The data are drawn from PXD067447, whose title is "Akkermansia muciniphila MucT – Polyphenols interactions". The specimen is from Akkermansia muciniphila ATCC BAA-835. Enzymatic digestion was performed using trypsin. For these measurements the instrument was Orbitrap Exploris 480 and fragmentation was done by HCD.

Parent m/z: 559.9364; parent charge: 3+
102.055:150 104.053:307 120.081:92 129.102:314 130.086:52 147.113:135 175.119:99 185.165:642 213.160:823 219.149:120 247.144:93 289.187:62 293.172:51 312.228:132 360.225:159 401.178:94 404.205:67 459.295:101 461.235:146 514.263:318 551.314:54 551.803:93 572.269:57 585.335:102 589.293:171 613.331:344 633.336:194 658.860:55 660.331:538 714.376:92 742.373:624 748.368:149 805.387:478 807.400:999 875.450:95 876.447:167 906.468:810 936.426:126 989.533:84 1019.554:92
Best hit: ERDLVEMGDC(+71.04)VNVK
Probability: 0.90
Modifications: propionamide on C10; Formula: C68H116N20O25S2; Mass error: +0.7 ppm; Explained intensity: 40%; Cleavages seen: 10 of 13; Taxon: Akkermansia muciniphila; Precursor neutral mass: 1676.787 Da; Order not fixed by the main ion series: E1-D3, N12-V13
Marked peaks: 742.373 (b6) | 805.387 (y7) | 613.331 (b5) | 514.263 (b4) | 129.102 (y1-H2O) | 104.053 (immonium M) | 633.336 (y5) | 360.225 (y3) | 102.055 (a1) | 748.368 (y6) | 147.113 (y1) | 936.426 (y8) | 585.335 (a5) | 459.295 (y4) | 401.178 (b3) | 714.376 (a6) | 130.086 (y1-NH3)